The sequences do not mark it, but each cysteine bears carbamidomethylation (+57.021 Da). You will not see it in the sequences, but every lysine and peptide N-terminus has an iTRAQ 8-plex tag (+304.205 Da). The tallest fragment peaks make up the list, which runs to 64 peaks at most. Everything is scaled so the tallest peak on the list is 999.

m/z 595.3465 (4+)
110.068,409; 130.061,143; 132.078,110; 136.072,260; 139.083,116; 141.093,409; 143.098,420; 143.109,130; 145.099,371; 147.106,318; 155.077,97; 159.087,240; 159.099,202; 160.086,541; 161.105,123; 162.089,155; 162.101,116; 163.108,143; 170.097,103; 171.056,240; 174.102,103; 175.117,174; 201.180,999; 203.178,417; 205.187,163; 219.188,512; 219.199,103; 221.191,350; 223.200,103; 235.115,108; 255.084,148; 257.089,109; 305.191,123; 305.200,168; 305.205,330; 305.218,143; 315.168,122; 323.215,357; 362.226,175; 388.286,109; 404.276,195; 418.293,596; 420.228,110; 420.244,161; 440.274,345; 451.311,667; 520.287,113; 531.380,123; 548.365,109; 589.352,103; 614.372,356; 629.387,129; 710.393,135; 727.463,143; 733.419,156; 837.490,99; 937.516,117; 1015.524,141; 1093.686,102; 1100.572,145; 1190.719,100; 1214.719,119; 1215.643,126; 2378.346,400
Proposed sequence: LLTDDGNKWLYK
Est. probability: 0.99
Modified residues: only the fixed ones
Precursor error: -8.6 ppm
Explained intensity: 22%
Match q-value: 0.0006
Protein: 26S proteasome non-ATPase regulatory subunit 2 (Psmd2, Q8VDM4)
Observed mass: 2377.357 Da
Fragment annotation: 136.072: Y immonium, 159.087: W immonium, 418.293: b1, 451.311: y1, 531.380: b2, 614.372: y2, 727.463: y3, 733.419: b8++, 1015.524: b7-H2O, 2378.346: prec

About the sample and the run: Sample from Mus musculus. Proteolysis: trypsin. Measurements were performed with TripleTOF 5600 as the instrument.